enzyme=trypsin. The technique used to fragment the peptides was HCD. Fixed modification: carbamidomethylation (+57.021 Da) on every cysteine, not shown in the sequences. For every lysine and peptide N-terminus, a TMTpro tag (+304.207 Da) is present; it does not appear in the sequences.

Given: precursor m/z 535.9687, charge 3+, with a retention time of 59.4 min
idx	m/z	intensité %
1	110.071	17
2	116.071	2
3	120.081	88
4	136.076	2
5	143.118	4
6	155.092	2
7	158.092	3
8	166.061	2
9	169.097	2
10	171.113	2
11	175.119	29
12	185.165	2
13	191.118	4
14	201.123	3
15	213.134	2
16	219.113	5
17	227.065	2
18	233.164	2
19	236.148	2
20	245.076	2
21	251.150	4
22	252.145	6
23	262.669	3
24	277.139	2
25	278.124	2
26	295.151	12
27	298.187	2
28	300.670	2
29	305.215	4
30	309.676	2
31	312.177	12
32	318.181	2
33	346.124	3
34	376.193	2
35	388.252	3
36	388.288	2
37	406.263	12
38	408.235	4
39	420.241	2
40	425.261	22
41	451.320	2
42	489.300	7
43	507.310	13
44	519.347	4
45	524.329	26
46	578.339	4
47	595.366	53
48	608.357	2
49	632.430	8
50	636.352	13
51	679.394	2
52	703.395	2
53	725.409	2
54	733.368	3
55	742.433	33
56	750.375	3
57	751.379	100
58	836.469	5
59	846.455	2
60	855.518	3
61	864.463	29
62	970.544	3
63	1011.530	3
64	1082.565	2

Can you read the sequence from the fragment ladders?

The precursor's neutral mass is 1604.884 Da, given m/z 535.9687 and charge 3+.

y series read C-terminus first; origin at water plus a proton (19.018):
y1 175.119: +156.101 = R
y2 312.177: +137.058 = H
y3 425.261: +113.084 = L/I
y4 524.329: +99.068 = V
y5 595.366: +71.037 = A
y6 742.433: +147.067 = F
y7 855.518: +113.085 = L/I
y8 970.544: +115.026 = D
Beyond the last y ion, up to the whole peptide (MH+): 635.35 = unidentified residues

b ladder, starting at 1.007 for a proton, read from the N-terminus:
b1 406.263: +405.256 = T with the terminal +304.21
b2 507.310: +101.047 = T
b3 636.352: +129.042 = E
b4 751.379: +115.027 = D
b5 864.463: +113.084 = L/I
b6 1011.530: +147.067 = F
b7 1082.565: +71.035 = A

The sequence assigned to this spectrum is TTEDLFAVIHR, and its computed mass is 1604.885 Da. The mass differences alone cannot distinguish L from I.

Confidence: 0.99
Marked peaks: 751.379 -> b4 | 120.081 -> Imm-F | 595.366 -> y5 | 742.433 -> y6 | 864.463 -> b5 | 175.119 -> y1 | 524.329 -> y4 | 425.261 -> y3 | 110.071 -> Imm-H | 636.352 -> b3 | 507.310 -> b2 | 295.151 -> y2-NH3 | 406.263 -> b1 | 312.177 -> y2 | 489.300 -> b2-H2O | 219.113 -> int. FA | 836.469 -> a5 | 191.118 -> int. FA-CO | 408.235 -> y3-NH3 | 578.339 -> y5-NH3 | 143.118 -> int. AV-CO | 251.150 -> int. IH | 305.215 -> tag ion | 855.518 -> y7 | 1011.530 -> b6 | 158.092 -> y1-NH3 | 733.368 -> b4-H2O | 970.544 -> y8 | 346.124 -> int. TED | 262.669 -> y4^2 | 318.181 -> int. FAV | 1082.565 -> b7 | 227.065 -> int. ED-H2O | 608.357 -> a3 | 298.187 -> y5^2 | 213.134 -> y3^2 | 245.076 -> int. ED | 725.409 -> y6-NH3 | 171.113 -> int. AV | 846.455 -> b5-H2O